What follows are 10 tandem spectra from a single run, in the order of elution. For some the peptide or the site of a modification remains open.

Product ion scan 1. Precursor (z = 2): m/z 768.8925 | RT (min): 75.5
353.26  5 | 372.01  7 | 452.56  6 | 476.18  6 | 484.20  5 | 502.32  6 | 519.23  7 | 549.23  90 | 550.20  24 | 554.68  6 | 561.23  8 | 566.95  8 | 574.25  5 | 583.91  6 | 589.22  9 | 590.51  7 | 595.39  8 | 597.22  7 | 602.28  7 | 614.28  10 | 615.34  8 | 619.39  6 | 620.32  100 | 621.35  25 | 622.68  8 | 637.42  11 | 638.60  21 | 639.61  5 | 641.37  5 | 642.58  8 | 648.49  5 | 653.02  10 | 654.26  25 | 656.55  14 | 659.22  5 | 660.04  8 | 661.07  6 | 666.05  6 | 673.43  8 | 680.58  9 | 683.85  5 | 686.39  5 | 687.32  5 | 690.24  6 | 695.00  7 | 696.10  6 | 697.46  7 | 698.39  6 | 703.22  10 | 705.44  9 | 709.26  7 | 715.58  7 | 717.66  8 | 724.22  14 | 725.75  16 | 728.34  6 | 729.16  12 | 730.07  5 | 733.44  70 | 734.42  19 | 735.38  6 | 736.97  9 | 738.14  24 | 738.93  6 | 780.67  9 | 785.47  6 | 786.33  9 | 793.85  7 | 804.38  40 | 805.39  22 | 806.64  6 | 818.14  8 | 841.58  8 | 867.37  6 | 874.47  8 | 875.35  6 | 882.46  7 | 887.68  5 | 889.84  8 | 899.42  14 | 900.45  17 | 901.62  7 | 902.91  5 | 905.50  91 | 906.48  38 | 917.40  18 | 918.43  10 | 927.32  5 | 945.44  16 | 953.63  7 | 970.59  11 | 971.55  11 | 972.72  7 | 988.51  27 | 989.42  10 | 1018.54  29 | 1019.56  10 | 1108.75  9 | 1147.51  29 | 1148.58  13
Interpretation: MSK(+43.01)EITALAPSSMK, fairly high
Ions assigned: 620.32 (y6), 905.50 (y9), 549.23 (y5), 733.44 (y7 or b6), 804.38 (y8), 906.48 (y9 M+1), 1018.54 (y10), 1147.51 (y11), 988.51 (b9), 621.35 (y6 M+1), 550.20 (y5 M+1), 805.39 (y8 M+1), 917.40 (b8), 900.45 (b8-NH3), 899.42 (b8-H2O), 1148.58 (y11 M+1), 971.55 (b9-NH3), 970.59 (b9-H2O), 918.43 (b8 M+1), 989.42 (b9 M+1), 1019.56 (y10 M+1), 614.28 (b5-H2O), 786.33 (b7-H2O), 705.44 (a6), 660.04 (y12^2), 901.62 (b8-NH3 M+1), 519.23 (b4), 972.72 (b9-NH3 M+1), 602.28 (y6-H2O), 502.32 (b4-NH3)

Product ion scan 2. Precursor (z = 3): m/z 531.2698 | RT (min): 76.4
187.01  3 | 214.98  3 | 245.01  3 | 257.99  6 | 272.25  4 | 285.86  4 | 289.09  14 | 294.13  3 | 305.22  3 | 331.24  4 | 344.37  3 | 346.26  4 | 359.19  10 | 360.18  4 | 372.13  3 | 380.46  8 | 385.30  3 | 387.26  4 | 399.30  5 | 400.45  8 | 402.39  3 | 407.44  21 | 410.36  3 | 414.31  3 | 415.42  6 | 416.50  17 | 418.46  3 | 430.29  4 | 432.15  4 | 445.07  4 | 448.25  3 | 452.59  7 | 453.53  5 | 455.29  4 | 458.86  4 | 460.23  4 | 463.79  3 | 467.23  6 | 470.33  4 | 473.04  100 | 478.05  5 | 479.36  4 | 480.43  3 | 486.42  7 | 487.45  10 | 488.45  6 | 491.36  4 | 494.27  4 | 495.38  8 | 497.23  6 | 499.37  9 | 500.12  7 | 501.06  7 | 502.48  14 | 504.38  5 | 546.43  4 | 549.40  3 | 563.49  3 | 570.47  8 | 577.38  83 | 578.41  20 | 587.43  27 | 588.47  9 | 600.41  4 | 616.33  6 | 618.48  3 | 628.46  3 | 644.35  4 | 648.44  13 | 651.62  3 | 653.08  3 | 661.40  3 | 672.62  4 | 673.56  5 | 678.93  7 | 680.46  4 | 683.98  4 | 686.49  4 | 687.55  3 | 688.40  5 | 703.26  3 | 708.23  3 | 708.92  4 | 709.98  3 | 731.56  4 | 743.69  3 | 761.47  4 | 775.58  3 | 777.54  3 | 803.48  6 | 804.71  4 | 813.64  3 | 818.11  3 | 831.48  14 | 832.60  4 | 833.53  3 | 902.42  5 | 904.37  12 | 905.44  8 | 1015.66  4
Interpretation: MNK(+43.01)EITALAPSSMR, medium; (+43.01)-MNKEITALAPSSMR, very low
These differ only in where the modification sits.
Ions assigned for the first candidate: 473.04 (b8^2), 577.38 (y5), 407.44 (b7-H2O^2), 578.41 (y5 M+1), 416.50 (b7^2), 289.09 (y2-NH3 or y5^2), 831.48 (b7), 648.44 (y6), 499.37 (b9-H2O^2), 1015.66 (b9), 761.47 (y7), 546.43 (b4)

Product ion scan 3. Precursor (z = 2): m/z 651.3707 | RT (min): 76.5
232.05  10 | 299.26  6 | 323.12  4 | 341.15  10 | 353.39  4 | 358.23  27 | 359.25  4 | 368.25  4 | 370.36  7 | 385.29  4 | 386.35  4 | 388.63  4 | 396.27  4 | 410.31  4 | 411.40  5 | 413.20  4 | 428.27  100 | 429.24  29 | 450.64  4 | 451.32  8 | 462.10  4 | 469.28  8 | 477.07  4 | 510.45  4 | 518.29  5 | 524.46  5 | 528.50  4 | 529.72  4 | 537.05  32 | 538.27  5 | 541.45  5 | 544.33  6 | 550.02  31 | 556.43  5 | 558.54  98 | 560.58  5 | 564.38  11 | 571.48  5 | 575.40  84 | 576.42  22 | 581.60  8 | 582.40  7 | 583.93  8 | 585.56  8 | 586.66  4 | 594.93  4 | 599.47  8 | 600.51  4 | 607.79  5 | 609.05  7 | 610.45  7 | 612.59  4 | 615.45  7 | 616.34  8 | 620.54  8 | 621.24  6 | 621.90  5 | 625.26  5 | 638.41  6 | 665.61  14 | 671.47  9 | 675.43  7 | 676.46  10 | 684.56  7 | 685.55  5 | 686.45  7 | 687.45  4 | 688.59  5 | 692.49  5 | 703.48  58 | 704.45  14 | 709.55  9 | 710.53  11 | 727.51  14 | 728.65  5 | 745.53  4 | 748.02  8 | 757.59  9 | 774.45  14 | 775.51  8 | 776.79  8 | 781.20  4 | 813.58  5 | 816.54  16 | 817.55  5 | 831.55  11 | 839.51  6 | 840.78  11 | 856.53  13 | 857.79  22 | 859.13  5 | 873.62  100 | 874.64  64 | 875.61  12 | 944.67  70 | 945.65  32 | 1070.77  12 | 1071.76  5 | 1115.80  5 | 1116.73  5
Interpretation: SVK(+43.01)AGLQFPVGR, fairly high
Ions assigned: 428.27 (y4), 873.62 (y8), 558.54 (y10^2), 575.40 (y5), 944.67 (y9), 703.48 (y6), 945.65 (y9 M+1), 358.23 (b3), 576.42 (y5 M+1), 816.54 (y7), 727.51 (b7), 704.45 (y6 M+1), 856.53 (b8-H2O or y8-NH3), 1070.77 (b10), 564.38 (b11^2), 710.53 (b7-NH3), 232.05 (y2), 341.15 (b3-NH3), 709.55 (b7-H2O), 469.28 (b5-NH3), 599.47 (b6), 686.45 (y6-NH3), 728.65 (b7 M+1), 817.55 (y7 M+1), 1115.80 (y10), 1071.76 (b10 M+1), 359.25 (b3 M+1), 410.31 (y4-H2O), 600.51 (b6 M+1), 687.45 (y6-NH3 M+1)

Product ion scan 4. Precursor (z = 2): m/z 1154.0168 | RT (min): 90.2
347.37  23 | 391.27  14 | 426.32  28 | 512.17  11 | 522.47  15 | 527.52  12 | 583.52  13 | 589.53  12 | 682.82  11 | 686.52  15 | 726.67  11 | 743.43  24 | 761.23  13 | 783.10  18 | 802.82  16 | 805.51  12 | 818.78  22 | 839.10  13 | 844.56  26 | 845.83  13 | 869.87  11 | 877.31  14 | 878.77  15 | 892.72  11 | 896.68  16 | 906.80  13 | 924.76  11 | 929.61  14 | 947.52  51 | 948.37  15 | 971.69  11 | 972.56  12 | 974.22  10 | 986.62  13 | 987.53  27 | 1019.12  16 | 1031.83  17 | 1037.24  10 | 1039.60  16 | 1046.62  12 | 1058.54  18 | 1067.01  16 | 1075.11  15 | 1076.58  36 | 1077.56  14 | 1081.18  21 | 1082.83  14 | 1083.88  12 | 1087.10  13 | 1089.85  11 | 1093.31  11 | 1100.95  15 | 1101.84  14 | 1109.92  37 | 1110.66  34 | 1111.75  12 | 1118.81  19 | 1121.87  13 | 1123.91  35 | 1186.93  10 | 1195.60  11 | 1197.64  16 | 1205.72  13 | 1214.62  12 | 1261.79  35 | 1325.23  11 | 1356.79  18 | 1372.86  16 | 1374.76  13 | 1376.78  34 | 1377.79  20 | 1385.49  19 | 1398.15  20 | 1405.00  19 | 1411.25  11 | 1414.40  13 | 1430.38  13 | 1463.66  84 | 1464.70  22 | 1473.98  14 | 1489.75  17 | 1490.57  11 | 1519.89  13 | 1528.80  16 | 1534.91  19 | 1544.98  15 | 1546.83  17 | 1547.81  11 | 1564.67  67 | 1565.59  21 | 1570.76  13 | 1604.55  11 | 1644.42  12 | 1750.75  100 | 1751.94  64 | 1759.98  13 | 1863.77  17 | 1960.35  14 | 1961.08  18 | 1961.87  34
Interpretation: DNLTLWTSDNAEEGGDEIKEA, high
Ions assigned: 1750.75 (y16), 1463.66 (y14), 1564.67 (y15), 1751.94 (y16 M+1), 947.52 (y9), 1109.92 (b20^2), 1076.58 (y10), 1261.79 (y12), 1376.78 (y13), 426.32 (b4-H2O), 844.56 (b7), 743.43 (b6), 347.37 (y3), 1464.70 (y14 M+1), 1565.59 (y15 M+1), 1377.79 (y13 M+1), 783.10 (y15^2), 1058.54 (y10-H2O), 1961.08 (b18), 1546.83 (b14), 1489.75 (b13), 1863.77 (y17), 1528.80 (b14-H2O), 1039.60 (y19^2), 948.37 (y9 M+1), 686.52 (y6-H2O), 1077.56 (y10 M+1), 929.61 (y9-H2O), 589.53 (y5), 1214.62 (b11-NH3), 1046.62 (b9), 1490.57 (b13 M+1), 1547.81 (b14 M+1)

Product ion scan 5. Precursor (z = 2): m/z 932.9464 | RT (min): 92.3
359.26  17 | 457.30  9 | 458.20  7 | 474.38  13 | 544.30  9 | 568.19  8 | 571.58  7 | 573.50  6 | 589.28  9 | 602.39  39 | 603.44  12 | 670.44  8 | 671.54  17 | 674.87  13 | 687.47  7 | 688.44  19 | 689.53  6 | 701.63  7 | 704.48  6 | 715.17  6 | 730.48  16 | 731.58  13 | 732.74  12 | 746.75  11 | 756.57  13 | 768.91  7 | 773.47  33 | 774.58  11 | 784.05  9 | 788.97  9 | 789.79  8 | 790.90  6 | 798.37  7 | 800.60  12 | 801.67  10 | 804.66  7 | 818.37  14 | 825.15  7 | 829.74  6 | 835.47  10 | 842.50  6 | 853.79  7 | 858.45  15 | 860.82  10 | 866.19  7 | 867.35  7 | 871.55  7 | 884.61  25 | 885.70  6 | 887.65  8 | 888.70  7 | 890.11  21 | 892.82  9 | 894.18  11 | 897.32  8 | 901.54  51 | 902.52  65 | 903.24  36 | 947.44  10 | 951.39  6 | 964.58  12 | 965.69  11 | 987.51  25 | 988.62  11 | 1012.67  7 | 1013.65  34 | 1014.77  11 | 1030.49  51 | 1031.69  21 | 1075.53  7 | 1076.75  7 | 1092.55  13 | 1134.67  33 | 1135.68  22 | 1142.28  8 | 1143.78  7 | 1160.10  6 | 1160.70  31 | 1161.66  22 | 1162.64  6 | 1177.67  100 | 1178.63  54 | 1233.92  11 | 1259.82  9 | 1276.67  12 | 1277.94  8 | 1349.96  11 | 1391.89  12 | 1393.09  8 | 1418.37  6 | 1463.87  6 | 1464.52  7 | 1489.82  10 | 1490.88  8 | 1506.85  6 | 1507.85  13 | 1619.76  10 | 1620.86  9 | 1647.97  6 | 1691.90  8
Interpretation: no confident match

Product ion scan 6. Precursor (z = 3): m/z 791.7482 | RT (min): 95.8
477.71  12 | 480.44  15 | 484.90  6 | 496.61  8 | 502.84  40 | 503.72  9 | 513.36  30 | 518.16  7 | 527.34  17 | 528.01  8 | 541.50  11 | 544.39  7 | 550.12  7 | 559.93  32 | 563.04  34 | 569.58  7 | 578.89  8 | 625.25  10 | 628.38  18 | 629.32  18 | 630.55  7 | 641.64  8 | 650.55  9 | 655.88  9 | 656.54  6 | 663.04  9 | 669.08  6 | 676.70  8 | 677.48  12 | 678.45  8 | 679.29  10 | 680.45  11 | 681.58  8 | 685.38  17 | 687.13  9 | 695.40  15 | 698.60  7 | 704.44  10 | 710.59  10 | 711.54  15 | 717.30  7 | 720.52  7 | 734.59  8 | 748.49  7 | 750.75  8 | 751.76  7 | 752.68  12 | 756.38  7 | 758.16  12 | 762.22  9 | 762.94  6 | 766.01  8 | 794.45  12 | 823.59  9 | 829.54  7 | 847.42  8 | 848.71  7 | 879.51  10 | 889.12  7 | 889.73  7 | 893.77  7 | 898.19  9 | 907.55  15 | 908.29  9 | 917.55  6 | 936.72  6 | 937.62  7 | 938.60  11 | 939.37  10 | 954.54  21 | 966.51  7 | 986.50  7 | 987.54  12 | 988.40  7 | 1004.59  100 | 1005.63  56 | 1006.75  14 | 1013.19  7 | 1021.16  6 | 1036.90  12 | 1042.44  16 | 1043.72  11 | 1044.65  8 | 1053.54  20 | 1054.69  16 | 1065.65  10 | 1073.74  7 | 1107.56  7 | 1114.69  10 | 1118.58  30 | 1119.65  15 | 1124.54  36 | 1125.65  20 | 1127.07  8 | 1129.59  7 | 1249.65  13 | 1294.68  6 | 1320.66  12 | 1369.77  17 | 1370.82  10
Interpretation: no peptide assigned

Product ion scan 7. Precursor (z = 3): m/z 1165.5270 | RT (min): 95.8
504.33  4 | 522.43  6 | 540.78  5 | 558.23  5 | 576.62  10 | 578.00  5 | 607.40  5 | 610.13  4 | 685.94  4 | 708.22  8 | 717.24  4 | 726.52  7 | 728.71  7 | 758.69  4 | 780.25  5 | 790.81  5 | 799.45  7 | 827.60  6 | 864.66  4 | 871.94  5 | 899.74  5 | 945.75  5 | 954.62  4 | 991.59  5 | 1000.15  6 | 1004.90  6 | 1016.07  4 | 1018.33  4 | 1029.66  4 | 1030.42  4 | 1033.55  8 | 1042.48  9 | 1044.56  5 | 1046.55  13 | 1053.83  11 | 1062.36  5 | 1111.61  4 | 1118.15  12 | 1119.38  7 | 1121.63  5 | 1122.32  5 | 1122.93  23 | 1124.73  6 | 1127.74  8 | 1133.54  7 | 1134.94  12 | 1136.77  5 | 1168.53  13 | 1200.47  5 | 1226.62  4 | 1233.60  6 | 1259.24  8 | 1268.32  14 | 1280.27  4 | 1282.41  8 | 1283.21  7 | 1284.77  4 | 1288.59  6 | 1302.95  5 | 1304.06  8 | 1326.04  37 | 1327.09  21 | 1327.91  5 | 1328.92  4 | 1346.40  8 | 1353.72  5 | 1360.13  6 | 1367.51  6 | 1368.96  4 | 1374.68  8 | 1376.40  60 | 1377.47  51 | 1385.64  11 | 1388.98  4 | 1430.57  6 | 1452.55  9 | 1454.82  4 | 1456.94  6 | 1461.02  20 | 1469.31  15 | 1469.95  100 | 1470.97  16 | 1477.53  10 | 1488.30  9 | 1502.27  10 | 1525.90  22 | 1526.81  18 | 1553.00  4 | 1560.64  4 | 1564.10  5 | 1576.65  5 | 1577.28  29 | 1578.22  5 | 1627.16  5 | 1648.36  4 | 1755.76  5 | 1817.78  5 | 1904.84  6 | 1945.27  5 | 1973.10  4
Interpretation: DNLTLWTSDITEDTAEEEIREAPKN(+0.98)DSSEGQ, low; DNLTLWTSDITEDTAEEEIREAPKNDSSEGQ(+0.98), very low
Ions assigned for the first candidate: 1469.95 (y26^2), 1376.40 (y25^2), 1326.04 (y24^2), 1461.02 (y26-H2O^2 or y26-NH3^2), 1168.53 (y21^2), 1046.55 (b9), 1118.15 (y20^2), 1053.83 (y19^2), 1282.41 (y23^2), 1033.55 (y10), 1576.65 (y28^2), 1560.64 (y14)

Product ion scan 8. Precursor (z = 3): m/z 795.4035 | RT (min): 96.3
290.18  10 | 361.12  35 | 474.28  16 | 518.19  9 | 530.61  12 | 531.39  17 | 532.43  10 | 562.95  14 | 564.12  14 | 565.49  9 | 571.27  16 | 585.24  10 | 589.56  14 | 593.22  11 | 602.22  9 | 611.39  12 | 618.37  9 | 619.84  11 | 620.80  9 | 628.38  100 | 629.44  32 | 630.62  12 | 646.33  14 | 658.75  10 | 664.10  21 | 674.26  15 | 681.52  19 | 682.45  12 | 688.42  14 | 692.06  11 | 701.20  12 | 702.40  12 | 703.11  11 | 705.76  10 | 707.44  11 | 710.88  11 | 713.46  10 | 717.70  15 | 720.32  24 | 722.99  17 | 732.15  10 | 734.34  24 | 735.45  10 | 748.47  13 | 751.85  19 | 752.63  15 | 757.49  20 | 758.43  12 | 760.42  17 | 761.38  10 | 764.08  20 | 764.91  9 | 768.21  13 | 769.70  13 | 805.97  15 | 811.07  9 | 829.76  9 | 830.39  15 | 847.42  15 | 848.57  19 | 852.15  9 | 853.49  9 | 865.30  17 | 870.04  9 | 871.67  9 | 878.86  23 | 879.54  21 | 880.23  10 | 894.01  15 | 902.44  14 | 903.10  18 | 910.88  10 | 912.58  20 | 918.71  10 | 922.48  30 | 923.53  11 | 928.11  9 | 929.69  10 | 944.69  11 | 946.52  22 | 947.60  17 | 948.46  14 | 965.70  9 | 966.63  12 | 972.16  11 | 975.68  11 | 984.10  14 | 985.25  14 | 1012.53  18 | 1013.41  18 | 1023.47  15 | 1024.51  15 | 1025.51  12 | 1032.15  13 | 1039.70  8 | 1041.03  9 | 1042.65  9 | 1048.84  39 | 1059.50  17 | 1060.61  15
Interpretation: K(+43.01)DLYGNIVLSGGTTM(+15.99)FPGIADR, medium; (+43.01)-KDLYGNIVLSGGTTM(+15.99)FPGIADR, very low
These differ only in where the modification sits.
Ions assigned for the first candidate: 628.38 (y6), 361.12 (y3), 629.44 (y6 M+1), 922.48 (y8), 734.34 (b6), 946.52 (b8), 681.52 (b13^2), 1012.53 (b19^2), 947.60 (b8 M+1), 1059.50 (b9), 531.39 (y5), 474.28 (y4), 1023.47 (y9), 830.39 (b7-NH3), 847.42 (b7), 923.53 (y8 M+1), 619.84 (y12^2), 290.18 (y2), 735.45 (b6 M+1)

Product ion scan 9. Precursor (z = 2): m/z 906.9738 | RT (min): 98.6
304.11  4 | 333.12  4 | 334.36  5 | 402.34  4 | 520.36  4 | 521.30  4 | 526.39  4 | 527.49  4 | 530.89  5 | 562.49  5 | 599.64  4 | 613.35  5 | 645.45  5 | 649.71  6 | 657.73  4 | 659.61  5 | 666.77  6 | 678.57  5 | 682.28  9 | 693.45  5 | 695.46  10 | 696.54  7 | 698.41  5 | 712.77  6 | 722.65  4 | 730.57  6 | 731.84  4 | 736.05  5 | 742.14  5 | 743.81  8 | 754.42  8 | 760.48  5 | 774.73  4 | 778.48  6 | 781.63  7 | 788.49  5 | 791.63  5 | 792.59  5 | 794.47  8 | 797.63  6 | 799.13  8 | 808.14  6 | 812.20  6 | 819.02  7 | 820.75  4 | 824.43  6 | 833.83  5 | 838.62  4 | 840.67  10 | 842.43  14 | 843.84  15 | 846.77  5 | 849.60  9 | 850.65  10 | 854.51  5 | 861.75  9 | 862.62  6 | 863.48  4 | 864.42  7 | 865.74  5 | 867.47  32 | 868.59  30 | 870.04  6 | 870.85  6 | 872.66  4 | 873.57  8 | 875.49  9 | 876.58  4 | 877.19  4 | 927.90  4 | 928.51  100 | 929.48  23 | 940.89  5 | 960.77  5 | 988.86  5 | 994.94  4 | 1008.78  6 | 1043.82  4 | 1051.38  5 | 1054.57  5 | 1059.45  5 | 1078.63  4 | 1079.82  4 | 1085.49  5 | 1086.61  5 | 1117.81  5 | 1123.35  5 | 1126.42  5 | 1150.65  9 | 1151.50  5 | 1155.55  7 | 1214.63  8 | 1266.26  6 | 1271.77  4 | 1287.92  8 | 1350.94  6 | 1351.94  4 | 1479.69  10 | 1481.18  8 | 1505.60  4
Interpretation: VVLDVTSK(+43.01)PPATVEWE, fairly high
Ions assigned: 928.51 (y8), 867.47 (b8-H2O), 929.48 (y8 M+1), 1479.69 (b14), 1150.65 (b11), 1287.92 (y11), 1151.50 (b11 M+1), 334.36 (y2), 526.39 (b5)

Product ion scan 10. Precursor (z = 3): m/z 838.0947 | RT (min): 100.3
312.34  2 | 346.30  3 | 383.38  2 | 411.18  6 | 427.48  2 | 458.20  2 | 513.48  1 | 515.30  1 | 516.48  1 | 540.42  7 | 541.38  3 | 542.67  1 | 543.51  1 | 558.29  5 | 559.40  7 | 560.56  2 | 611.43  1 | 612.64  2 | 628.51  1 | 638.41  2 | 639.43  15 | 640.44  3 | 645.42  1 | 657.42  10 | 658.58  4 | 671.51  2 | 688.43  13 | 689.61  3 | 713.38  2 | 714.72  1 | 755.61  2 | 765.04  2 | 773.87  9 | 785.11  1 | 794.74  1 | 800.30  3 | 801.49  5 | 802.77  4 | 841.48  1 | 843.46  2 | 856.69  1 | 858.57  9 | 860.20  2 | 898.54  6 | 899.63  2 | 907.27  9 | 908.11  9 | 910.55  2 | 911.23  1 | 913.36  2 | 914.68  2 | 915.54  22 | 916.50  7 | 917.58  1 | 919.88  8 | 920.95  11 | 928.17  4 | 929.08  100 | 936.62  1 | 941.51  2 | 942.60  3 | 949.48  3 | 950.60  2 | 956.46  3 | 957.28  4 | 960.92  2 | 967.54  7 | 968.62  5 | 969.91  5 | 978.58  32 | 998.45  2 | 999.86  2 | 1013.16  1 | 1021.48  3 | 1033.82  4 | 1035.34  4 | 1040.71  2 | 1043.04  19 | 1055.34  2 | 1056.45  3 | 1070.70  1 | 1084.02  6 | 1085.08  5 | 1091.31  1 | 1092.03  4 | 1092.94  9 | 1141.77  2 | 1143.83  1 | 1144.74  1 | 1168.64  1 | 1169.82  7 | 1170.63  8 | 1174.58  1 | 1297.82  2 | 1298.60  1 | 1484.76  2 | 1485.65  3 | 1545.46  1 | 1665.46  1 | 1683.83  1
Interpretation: ETVVEVPNVSWEDIGGLENVK(+43.01)R, fairly high
Ions assigned: 915.54 (y8), 639.43 (b6-H2O), 688.43 (y5), 657.42 (b6), 773.87 (y13^2), 858.57 (y7), 559.40 (y4), 967.54 (b9), 1169.82 (b21^2), 916.50 (y8 M+1), 898.54 (y8-NH3), 411.18 (b4-H2O), 801.49 (y6), 558.29 (b5), 658.58 (b6 M+1), 1092.03 (y19^2), 346.30 (y2), 640.44 (b6-H2O M+1), 949.48 (b9-H2O), 689.61 (y5 M+1), 560.56 (y4 M+1), 1141.77 (y20^2), 899.63 (y8-NH3 M+1), 950.60 (b9-H2O M+1), 1484.76 (b13)

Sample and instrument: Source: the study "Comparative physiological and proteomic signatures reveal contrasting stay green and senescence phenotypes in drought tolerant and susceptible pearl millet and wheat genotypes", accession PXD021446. Species in the dataset: Triticum aestivum and [Pennisetum] glaucum subsp. monodii. Comparative physiological and proteomic study of drought stress responses in drought-tolerant and susceptible genotypes of pearl millet (843-22B, ICTP8203) and wheat (White Fife, TRI 5630). Roots, leaves and seeds were collected from well-watered control and drought-stressed plants with four biological replicates per condition to define stay-green and senescence proteome signatures. SDS/phenol protein extraction, SDS-PAGE pre-fractionation, in-gel trypsin digestion; 1 µg peptides on EASY-Spray C18 50 cm column, 90 min gradient, nESI-MS/MS on LTQ Orbitrap Elite, top-20 CID data-dependent acquisition; NSAF label-free quantification. Sample details: extract: total protein, SDS-PAGE pre-fractionated, in-gel tryptic digest. Proteolysis was carried out with trypsin. Precursors were fragmented using CID; instrument: LTQ Orbitrap Elite. Fragments were measured at unit resolution, so match them within 0.5 m/z.